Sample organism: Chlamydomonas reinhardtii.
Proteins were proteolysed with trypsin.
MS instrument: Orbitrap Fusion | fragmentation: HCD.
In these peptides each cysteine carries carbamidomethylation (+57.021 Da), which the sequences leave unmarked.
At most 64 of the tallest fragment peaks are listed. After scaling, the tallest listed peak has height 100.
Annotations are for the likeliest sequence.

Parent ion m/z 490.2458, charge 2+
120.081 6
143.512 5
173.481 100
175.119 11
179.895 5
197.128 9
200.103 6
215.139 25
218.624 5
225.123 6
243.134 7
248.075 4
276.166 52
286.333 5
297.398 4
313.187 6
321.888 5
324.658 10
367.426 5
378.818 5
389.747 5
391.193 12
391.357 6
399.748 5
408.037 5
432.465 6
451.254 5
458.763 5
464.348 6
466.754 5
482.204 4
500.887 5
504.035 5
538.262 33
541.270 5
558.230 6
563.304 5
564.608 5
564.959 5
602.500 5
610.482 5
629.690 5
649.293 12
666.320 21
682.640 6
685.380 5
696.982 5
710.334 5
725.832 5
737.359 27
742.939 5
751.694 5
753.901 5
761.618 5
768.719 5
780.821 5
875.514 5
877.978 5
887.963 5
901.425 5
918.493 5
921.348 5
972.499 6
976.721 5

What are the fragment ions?
y1 +R (175.119), y2 +T (276.166), y3 +D (391.193), y4 +F (538.262), y5 +Q (666.320), y6 +A (737.359), b2 +EL (243.134), y5-NH3 (649.293), y5-H2O²⁺ (324.658), b2-H2O (225.123), a2 (215.139), int LAQ (313.187), imm. F (120.081)

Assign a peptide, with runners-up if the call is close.
ELAQFDTR (0.99)

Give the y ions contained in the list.
y1, y2, y3, y4, y5 and y6.